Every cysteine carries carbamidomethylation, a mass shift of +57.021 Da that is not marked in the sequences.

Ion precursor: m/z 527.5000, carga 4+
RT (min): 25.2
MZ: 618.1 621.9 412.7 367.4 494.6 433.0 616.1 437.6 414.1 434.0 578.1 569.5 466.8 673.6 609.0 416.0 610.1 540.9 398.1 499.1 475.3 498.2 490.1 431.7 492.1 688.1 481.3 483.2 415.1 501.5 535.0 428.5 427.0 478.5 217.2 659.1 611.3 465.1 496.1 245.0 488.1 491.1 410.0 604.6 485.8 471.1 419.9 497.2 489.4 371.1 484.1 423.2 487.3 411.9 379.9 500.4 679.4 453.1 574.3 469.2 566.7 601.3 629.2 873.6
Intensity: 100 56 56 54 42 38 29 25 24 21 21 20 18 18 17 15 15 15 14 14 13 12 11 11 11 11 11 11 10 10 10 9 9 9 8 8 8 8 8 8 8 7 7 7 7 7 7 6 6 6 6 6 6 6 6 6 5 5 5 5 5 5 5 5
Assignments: 367.4 [y7^2]; 475.3 [y9^2 +SE]; 569.5 [y11^2 +TS]; 618.1 [y12^2 +P]; 412.7 [y12^3]; 498.2 [y14^3 +KE]; 540.9 [y15^3 +K]; 621.9 [y17^3 +NE]; 245.0 [b2 +DE]; 488.1 [b4 +NE]; 485.8 [b8^2]; 688.1 [b12^2]; 471.1 [b4-NH3]; 217.2 [a2]; 616.1 [b5 or b16^3]
Candidates, best first: {"DENEKKEPTSSESKKQEGG": "confident, 99%"}
Modifications: none; Monoisotopic mass: 2105.9713 Da; Precursor mass error: -0.2 ppm; Explained intensity: 42%; Cleavages seen: 7 of 18; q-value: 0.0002; Organism: Schizosaccharomyces pombe; Observed mass: 2105.971 Da; Order taken from the database: D1-E2, N3-E4, K6-E7, T9-S10, S11-E12, S13-G19

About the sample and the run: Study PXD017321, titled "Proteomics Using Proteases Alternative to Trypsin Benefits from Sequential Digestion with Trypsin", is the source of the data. Organism(s): Schizosaccharomyces pombe OY26. Sample conditions: strain: oy26; material: whole cell lysate; extract: in-gel digest with AspN. The enzyme used for digestion was Asp-N. Instrument: LTQ Orbitrap Elite, CID. Expect fragment mass errors of up to 0.5 m/z.